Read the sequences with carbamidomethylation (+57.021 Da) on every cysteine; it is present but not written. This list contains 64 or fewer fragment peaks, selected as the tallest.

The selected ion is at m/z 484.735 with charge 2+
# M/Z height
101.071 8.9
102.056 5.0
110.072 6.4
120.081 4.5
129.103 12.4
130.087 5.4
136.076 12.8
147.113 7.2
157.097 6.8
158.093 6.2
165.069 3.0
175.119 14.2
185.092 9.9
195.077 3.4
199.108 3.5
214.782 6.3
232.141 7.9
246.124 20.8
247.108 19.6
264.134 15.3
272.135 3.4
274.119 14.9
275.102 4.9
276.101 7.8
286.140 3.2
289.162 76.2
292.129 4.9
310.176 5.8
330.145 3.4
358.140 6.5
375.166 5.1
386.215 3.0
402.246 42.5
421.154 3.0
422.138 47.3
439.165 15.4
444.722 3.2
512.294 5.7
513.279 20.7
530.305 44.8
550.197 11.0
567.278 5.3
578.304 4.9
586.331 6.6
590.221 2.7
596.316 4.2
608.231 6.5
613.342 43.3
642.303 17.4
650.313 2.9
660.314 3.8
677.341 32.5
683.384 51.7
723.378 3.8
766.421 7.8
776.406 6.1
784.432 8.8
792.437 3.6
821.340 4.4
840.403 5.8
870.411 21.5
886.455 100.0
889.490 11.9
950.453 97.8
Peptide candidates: {"QYM[+15.9949]QLGGR": "very strong"}
PTMs: oxidation on M3
Calculated mass: 967.4546 Da
Cleavages seen: 7 of 7
Source protein: Surfeit locus protein 4 (SURF4, O15260)
What each peak is: a1+ = 101.071; imm(Y) = 136.076; y1-NH3+ = 158.093; y1+ = 175.119; y2+ = 232.141; a2+ = 264.134; y3-NH3+ = 272.135; b2-H2O+ = 274.119; b2-NH3+ = 275.102; internal-M[+15.9949]Q = 276.101; y3+ = 289.162; b2+ = 292.129; b3-CH4SO+ = 375.166; y4+ = 402.246; b3-H2O+ = 421.154; b3-NH3+ = 422.138; b3+ = 439.165; y5-NH3+ = 513.279; y5+ = 530.305; b4-NH3+ = 550.197; y6-CH4SO+ = 613.342; y6-NH3+ = 660.314; y6+ = 677.341; y7-CH4SO+ = 776.406; y7+ = 840.403

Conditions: Source organism: Homo sapiens. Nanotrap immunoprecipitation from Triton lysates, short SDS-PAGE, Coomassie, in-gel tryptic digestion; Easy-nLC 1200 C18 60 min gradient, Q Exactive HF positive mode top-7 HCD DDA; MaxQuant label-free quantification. Sample conditions: strain: HEK293; material: cell lysate pull-down (bound fraction); extract: nanotrap immunoprecipitation. Digestion: trypsin. Measured on Q Exactive HF. Peaks come from MaxQuant's processed lists, in which most multiply charged fragments are given as 1+.